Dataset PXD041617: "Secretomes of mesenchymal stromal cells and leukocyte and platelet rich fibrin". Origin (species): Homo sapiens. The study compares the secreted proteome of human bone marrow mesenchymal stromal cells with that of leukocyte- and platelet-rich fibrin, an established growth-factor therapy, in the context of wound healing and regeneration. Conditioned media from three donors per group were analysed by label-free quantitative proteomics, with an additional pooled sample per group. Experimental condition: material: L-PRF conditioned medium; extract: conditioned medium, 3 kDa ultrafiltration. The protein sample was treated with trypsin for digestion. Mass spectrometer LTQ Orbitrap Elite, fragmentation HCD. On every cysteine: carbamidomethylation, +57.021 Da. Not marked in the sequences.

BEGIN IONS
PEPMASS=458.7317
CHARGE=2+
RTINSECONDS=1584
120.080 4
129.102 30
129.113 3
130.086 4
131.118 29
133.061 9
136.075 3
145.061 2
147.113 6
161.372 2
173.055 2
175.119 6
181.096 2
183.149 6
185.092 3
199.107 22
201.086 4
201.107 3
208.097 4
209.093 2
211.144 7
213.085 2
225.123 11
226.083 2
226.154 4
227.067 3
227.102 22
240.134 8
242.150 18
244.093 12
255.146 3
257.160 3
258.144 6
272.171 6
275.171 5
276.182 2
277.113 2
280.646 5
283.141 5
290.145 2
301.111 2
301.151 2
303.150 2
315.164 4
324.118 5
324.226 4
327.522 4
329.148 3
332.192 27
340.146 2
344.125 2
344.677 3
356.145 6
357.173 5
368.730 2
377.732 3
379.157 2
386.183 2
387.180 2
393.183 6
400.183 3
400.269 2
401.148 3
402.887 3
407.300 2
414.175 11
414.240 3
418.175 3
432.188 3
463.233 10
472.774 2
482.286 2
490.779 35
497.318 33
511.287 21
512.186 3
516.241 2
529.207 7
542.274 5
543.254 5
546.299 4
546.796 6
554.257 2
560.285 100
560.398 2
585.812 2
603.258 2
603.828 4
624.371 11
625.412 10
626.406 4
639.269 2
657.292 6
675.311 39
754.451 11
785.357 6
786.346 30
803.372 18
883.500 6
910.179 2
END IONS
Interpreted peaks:
| m/z | ion |
|---|---|
| 147.113 | y1 |
| 275.171 | y2 |
| 332.192 | y3 |
| 463.233 | y4 |
| 560.285 | y5 |
| 280.646 | y5^2 |
| 675.311 | y6 |
| 803.372 | y7 |
| 242.150 | b2 |
| 357.173 | b3 |
| 129.102 | y1-H2O |
| 130.086 | y1-NH3 |
| 257.160 | y2-H2O |
| 258.144 | y2-NH3 |
| 315.164 | y3-NH3 |
| 543.254 | y5-NH3 |
| 785.357 | y7-H2O |
| 786.346 | y7-NH3 |
| 393.183 | y7-H2O^2 |
| 225.123 | b2-NH3 |
| 340.146 | b3-NH3 |
| 344.125 | int. DPM |
| 401.148 | int. DPMG |
Putative peptide: IQDPMGQK, probability 99%
Chemical formula: C38H65N11O13S; Precursor error: +0.5 ppm; Matched intensity: 44%; Bonds covered: 7 of 7; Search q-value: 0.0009; Observed mass: 915.449 Da